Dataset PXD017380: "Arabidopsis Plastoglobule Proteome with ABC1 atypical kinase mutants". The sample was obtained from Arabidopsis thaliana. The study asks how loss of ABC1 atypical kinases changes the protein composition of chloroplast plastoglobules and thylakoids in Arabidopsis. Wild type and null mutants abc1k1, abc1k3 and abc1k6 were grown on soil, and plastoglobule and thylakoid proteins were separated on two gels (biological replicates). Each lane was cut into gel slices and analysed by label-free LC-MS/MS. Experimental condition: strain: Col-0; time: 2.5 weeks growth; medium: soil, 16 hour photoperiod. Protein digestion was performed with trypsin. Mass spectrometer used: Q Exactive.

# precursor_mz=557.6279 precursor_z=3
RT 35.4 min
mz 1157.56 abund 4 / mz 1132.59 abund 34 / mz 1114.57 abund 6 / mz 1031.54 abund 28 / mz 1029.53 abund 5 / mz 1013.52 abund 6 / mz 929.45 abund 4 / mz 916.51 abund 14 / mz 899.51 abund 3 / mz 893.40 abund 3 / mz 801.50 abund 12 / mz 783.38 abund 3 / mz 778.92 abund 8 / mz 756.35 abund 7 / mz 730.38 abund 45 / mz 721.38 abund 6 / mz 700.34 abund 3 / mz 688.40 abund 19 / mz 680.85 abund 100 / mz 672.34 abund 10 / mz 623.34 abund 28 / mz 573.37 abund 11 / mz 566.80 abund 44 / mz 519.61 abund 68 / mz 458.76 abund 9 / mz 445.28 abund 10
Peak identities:
445.28  y4
573.37  y5
688.40  y6
916.51  y8
458.76  y8^2+
1031.54  y9
1132.59  y10
566.80  y10^2+
623.34  y11^2+
680.85  y12^2+
730.38  y13^2+
778.92  y14^2+
519.61  y14^3+
1013.52  y9-H2O
1114.57  y10-H2O
672.34  y12-NH3^2+
721.38  y13-H2O^2+
Ranked matches:
* GGPVDLTDDLDKLQGK: high
Chemical formula: C71H119N19O27 | Mass error: +5.7 ppm | Matched intensity: 91% | Cleavages seen: 10 of 15 | Residues the ladder does not order: D9-L10, L13-K16